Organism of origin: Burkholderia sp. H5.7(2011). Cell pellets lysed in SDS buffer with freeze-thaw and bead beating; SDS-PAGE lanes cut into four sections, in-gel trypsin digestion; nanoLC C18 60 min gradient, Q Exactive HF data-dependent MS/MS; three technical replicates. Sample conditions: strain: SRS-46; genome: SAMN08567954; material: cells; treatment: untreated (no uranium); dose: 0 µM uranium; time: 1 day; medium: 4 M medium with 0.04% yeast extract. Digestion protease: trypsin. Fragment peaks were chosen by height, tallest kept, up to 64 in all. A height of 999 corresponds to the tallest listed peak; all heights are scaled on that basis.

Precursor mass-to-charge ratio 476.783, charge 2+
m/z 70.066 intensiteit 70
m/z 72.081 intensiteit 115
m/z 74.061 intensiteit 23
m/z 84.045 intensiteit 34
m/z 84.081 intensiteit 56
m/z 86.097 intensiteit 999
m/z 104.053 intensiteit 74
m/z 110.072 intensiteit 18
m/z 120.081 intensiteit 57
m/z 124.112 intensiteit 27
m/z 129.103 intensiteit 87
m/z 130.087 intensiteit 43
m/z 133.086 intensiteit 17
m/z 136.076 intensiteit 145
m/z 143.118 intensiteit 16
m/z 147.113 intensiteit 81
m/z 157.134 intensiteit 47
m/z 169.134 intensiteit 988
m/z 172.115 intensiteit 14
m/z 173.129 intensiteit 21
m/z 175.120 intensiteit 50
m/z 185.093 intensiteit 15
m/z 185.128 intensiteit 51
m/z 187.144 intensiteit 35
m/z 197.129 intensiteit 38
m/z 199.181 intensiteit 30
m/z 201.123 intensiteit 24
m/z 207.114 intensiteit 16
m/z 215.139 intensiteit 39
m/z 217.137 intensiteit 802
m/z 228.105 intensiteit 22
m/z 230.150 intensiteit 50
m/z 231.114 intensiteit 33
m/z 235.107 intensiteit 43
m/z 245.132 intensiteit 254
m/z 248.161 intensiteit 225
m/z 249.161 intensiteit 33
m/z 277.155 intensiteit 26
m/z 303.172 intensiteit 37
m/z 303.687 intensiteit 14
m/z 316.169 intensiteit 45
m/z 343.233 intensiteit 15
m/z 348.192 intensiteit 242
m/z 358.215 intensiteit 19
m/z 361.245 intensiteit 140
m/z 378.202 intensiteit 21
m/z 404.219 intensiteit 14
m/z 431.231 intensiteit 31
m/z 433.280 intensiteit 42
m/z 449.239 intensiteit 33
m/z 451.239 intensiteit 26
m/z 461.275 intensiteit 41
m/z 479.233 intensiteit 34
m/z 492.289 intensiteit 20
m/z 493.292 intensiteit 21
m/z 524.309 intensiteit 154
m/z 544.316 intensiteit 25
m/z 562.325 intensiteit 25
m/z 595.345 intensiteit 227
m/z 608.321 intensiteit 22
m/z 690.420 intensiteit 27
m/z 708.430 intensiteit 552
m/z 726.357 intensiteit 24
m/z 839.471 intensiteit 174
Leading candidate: LMLAYLTK
Reliability: high
Modifications: none; Formula: C45H77N9O11S; Explained intensity: 73%; Bonds covered: 7 of 7; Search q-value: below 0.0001; Neutral mass: 951.551 Da
Labelled peaks:
- 74.061: Imm-T
- 84.081: Imm-K-NH3
- 86.097: Imm-L/I
- 104.053: Imm-M
- 129.103: y1-H2O
- 130.087: y1-NH3
- 136.076: Imm-Y
- 147.113: y1
- 157.134: int LA-CO
- 185.128: int LA
- 187.144: int LT-CO
- 197.129: int LT-H2O
- 207.114: int AY-CO
- 215.139: int LT
- 217.137: a2
- 230.150: y2-H2O
- 235.107: int AY
- 245.132: b2
- 248.161: y2
- 249.161: int YL-CO
- 277.155: int YL
- 316.169: int MLA
- 343.233: y3-H2O
- 348.192: int LAY
- 358.215: b3
- 361.245: y3
- 378.202: int YLT
- 449.239: int AYLT
- 461.275: int LAYL
- 479.233: int MLAY
- 524.309: y4
- 595.345: y5
- 690.420: y6-H2O
- 708.430: y6
- 839.471: y7